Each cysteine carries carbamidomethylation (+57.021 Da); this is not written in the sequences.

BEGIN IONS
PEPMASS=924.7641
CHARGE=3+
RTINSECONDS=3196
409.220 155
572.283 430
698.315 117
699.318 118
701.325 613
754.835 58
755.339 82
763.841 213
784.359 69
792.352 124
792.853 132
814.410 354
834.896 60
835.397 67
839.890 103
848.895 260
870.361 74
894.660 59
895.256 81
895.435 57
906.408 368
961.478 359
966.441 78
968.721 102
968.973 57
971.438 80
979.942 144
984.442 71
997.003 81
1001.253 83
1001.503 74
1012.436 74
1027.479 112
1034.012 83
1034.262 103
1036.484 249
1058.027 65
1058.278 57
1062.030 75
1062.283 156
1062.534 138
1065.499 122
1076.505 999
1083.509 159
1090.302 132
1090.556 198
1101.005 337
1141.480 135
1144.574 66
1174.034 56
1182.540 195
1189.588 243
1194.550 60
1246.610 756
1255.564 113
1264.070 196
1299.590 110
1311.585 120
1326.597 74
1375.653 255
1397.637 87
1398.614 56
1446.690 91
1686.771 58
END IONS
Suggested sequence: EAGKPWDEAVGDAAEGIDFIEYYAR
Match probability: 0.99
Precursor mass error: -0.4 ppm | Bonds covered: 16 of 24 | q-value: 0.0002 | Source protein: 1-pyrroline-5-carboxylate dehydrogenase (rocA, P63939) | Protein's organism: Staphylococcus aureus | Order not shown by the fragments: E1-D7, E8-A9, G11-D12
Annotated peaks:
- 409.220: y3
- 572.283: y4
- 701.325: y5
- 814.410: y6
- 961.478: y7
- 1076.505: y8
- 1189.588: y9
- 1246.610: y10
- 1375.653: y11
- 1446.690: y12
- 784.359: b7
- 984.442: b9
- 1083.509: b10
- 1255.564: b12
- 1326.597: b13
- 1397.637: b14
- 699.318: b14++
- 763.841: b15++
- 792.352: b16++
- 848.895: b17++
- 906.408: b18++
- 979.942: b19++
- 1036.484: b20++
- 1101.005: b21++
- 1182.540: b22++
- 1264.070: b23++
- 1299.590: b24++
- 966.441: b9-H2O
- 1065.499: b10-H2O
- 754.835: b15-H2O++
- 839.890: b17-H2O++
- 971.438: b19-NH3++
- 1027.479: b20-H2O++
- 1174.034: b22-NH3++
- 698.315: int PWDEAV
- 755.339: b15-H2O++ iso1
- 792.853: b16++ iso1

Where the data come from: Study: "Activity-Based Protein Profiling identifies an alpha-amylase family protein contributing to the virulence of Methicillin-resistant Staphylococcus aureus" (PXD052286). The sample was taken from Staphylococcus aureus. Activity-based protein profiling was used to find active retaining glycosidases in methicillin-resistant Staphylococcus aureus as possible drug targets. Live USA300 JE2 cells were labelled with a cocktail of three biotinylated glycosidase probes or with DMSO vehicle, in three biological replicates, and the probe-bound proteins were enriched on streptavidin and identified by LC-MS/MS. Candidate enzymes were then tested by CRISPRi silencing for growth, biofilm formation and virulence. Sample conditions: strain: USA300 JE2; material: cells; medium: tryptic soy agar with 100 mM MgCl2; time: 24 h growth; extract: streptavidin enrichment of probe-labelled proteins. Proteins were proteolysed with trypsin. Instrument: LTQ Orbitrap, CID.